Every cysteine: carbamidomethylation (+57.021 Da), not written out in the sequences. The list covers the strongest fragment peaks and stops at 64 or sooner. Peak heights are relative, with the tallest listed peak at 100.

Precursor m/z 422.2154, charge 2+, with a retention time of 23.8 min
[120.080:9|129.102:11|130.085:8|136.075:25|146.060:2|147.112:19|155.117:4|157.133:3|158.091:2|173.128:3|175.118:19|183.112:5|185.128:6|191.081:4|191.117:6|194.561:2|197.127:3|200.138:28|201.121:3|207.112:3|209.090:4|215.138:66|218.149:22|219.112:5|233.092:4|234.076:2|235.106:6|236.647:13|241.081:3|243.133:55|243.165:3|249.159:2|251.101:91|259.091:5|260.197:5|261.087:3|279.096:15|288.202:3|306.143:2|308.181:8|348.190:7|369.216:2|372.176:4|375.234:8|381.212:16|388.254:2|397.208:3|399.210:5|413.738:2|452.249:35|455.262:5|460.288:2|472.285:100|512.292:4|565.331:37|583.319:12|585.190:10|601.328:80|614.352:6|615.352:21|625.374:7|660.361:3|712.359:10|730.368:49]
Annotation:
129.102	y1-H2O
130.085	y1-NH3
136.075	imm Y
147.112	y1
200.138	y2-H2O
201.121	y2-NH3
218.149	y2
251.101	a2
261.087	b2-H2O
279.096	b2
306.143	internal-AYA
348.190	internal-YIA
381.212	y3
452.249	y4
565.331	y5
Best match: DYIAYAK (near certain, 98%)
Mods: none
Chemical formula: C40H58N8O12
Precursor mass error: -1.4 ppm
Explained intensity: 35%
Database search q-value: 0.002
From protein: DNA replication licensing factor mcm-4 (mcm-4, Q95XQ8)
Residues: 649-655
Taxon: Caenorhabditis elegans
Measured neutral mass: 842.416 Da

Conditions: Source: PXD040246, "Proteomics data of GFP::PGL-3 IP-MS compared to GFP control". The sample was sourced from Caenorhabditis elegans. Sample conditions: material: embryos; treatment: heat stress (26 °C); extract: GFP-Trap immunoprecipitation. Enzymatic digestion was performed using trypsin. MS/MS on Orbitrap Exploris 480, fragmentation by HCD.